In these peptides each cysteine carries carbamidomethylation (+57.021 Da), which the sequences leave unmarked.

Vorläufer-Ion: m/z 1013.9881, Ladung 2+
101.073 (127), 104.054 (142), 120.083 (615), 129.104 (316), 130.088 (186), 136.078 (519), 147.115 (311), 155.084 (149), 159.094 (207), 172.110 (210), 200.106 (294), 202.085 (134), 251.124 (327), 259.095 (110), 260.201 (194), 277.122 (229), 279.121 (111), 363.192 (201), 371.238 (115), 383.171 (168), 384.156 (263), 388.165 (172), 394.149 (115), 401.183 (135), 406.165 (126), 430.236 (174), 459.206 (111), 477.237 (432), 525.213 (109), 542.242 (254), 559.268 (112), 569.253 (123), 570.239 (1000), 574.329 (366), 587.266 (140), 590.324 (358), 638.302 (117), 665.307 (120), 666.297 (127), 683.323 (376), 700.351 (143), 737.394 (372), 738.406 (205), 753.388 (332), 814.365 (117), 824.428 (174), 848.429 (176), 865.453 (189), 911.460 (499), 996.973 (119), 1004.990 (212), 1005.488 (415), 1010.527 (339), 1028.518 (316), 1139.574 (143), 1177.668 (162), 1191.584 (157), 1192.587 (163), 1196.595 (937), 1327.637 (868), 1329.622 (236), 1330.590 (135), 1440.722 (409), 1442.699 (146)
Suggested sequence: QASNWLMGEVSAYLNSEK [very likely, 90%]
Modifications: none | Elemental formula: C88H135N23O30S | Theoretical neutral mass: 2025.9466 Da | Error: +7.4 ppm | Matched intensity: 65% | Bond coverage: 14 of 17 | Taxon: Carnobacterium maltaromaticum | Measured neutral mass: 2025.962 Da
Marked peaks:
y1: 147.115
y3: 363.192
y4: 477.237
y5: 590.324
y6: 753.388
y7: 824.428
y8: 911.460
y9: 1010.527
y10: 1139.574
y11: 1196.595
y12: 1327.637
y13: 1440.722
b2: 200.106
b4: 401.183
b5: 587.266
b6: 700.351
y1-H2O: 129.104
y1-NH3: 130.088
b4-H2O: 383.171
b4-NH3: 384.156
b5-H2O: 569.253
b5-NH3: 570.239
b6-NH3: 683.323
b7-NH3: 814.365
a1: 101.073
a2: 172.110
a5: 559.268
precursor-H2O(2+): 1004.990
precursor-NH3(2+): 1005.488
int(SN): 202.085
int(SNW): 388.165
int(ASNW): 459.206
immonium M: 104.054
immonium Y: 136.078
immonium W: 159.094

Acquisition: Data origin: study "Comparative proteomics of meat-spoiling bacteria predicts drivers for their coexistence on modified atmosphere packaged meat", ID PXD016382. Sample conditions: material: bacterial cells; medium: meat simulation medium; time: exponential growth phase. Digestion enzyme: trypsin. Run on Q Exactive HF-X, fragmented with HCD.